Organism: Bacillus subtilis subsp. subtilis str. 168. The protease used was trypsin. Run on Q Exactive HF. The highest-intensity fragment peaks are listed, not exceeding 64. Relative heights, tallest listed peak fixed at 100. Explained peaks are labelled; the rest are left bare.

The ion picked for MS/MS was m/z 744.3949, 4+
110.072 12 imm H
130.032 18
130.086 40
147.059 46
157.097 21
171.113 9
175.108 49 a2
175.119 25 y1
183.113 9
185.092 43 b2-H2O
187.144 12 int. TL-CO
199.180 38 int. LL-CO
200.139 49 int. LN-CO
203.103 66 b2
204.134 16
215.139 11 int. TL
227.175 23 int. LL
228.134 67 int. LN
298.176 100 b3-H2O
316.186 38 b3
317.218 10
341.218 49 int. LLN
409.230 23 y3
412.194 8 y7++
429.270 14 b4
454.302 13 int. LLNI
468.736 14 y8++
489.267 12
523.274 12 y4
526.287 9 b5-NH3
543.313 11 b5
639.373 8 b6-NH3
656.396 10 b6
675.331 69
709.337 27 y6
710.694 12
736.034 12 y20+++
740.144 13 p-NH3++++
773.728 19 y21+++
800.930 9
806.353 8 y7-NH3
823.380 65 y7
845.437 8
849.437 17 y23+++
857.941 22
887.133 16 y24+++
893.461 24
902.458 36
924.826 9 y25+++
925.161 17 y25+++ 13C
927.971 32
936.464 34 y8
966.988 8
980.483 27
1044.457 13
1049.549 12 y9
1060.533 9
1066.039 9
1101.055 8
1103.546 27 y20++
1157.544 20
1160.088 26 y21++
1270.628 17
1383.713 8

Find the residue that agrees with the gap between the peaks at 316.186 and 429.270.
The match is leucine or isoleucine (L/I): gap 113.084, residue mass 113.084.

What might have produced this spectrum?
1. TTLLNIISTIDRPDSGDILINGENPHR (99%)

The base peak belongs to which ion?
The ion at m/z 298.176 is b3-H2O, corresponding to the first 3 residues (TTL), charge 1+ after loss of water.

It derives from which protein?
ABC transporter ATP-binding protein YxdL (yxdL, P42423), residues 47 to 73.

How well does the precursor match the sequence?
The error is -0.5 ppm, given a calculated m/z of 744.3953.

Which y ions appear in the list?
y1, y3, y4, y6, y7, y8, y9, y20, y21, y23, y24 and y25.